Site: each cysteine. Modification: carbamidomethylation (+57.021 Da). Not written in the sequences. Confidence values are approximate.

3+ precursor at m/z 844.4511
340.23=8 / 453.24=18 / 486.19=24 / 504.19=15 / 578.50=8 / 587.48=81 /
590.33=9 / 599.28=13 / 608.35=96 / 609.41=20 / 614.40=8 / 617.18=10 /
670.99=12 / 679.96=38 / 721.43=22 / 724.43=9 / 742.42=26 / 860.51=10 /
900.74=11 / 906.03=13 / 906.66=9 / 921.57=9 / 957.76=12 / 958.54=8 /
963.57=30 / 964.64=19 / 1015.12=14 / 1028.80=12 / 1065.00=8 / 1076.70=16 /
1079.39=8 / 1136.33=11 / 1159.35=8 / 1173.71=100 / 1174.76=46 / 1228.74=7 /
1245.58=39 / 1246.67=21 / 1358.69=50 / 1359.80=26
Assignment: (-17.03)-QGSFTIDKPSSNIPIELIPHINK - 0.99
PTMs: cyclisation to pyroglutamate on the N-terminus
Share of listed intensity explained: 85%
Cleavages seen: 13 of 22
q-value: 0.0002
Observed mass: 2530.331 Da
Stretches of unproven order: Q1-F4, P9-N12, E16-L17, P19-H20, N22-K23
Explained peaks: 608.35 y5, 721.43 y6, 963.57 y8, 1076.70 y9, 1173.71 y10, 587.48 y10²⁺, 900.74 y16²⁺, 1065.00 y19²⁺, 504.19 b5, 617.18 b6, 860.51 b8, 1245.58 b12, 1358.69 b13, 679.96 b13²⁺, 906.03 b17²⁺, 1079.39 b20²⁺, 1136.33 b21²⁺, 590.33 y5-H2O, 578.50 y10-H2O²⁺, 486.19 b5-H2O, 599.28 b6-H2O, 614.40 b12-H2O²⁺, 670.99 b13-H2O²⁺ or y18-H2O³⁺, 609.41 y5 M+1, 964.64 y8 M+1, 1174.76 y10 M+1, 1246.67 b12 M+1, 1359.80 b13 M+1

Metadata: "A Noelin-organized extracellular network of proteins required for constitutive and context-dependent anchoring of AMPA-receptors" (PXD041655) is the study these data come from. The study covers Mus musculus and Rattus norvegicus. Sample conditions: method: Orbitrap Elite, nanoLC-MS/MS, CID top-10, positive; genotype: wild type; treatment: affinity purification with anti-GluA1-4 antibody mix. Protease used: trypsin. The experiment used CID for fragmentation. Expect fragment mass errors of up to 0.5 m/z.